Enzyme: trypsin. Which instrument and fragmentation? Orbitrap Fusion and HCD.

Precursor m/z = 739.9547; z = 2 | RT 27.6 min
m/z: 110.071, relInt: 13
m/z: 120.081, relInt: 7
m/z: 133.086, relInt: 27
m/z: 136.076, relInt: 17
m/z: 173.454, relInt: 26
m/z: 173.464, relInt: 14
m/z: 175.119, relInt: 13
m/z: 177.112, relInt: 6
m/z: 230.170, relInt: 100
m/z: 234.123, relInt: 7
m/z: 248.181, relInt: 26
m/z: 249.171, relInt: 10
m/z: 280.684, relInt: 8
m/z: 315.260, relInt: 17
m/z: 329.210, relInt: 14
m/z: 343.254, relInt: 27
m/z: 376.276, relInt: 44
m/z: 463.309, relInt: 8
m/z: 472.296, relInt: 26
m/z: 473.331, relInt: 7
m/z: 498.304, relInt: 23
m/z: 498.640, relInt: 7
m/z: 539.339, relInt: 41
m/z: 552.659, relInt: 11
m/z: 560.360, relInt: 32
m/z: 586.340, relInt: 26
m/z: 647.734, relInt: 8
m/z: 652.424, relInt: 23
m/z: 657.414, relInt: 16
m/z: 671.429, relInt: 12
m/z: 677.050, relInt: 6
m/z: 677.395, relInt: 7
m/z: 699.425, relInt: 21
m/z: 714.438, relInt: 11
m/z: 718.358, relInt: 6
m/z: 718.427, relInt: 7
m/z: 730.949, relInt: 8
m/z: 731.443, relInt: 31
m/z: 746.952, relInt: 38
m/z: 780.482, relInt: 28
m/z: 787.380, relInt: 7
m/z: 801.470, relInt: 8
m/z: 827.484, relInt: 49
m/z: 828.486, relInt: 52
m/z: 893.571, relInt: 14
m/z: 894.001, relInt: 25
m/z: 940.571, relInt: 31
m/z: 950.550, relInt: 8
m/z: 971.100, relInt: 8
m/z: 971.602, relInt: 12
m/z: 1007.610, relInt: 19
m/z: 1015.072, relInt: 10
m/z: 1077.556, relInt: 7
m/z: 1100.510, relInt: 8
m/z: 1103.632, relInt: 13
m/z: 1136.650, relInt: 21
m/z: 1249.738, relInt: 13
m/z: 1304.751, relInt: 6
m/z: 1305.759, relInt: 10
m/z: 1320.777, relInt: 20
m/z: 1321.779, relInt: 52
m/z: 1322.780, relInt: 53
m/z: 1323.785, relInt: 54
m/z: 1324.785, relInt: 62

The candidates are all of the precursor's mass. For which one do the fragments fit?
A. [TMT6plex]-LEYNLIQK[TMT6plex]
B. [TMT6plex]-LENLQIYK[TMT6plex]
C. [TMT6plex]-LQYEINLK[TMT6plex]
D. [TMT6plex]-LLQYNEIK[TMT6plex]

B, sequence [TMT6plex]-LENLQIYK[TMT6plex]. Totals of matched b and y ions: 6 for A, 14 for B, 4 for C and 4 for D.

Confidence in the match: very high, 99%
Assigned peaks:
136.076: Imm-Y
230.170: tag ion
315.260: a1
343.254: b1
376.276: y1
472.296: b2
539.339: y2
586.340: b3
652.424: y3
671.429: a4
699.425: b4
730.949: prec-H2O 2+
731.443: prec-NH3 2+
780.482: y4
827.484: b5
828.486: b5 iso1
893.571: y5
940.571: b6
1007.610: y6
1103.632: b7
1136.650: y7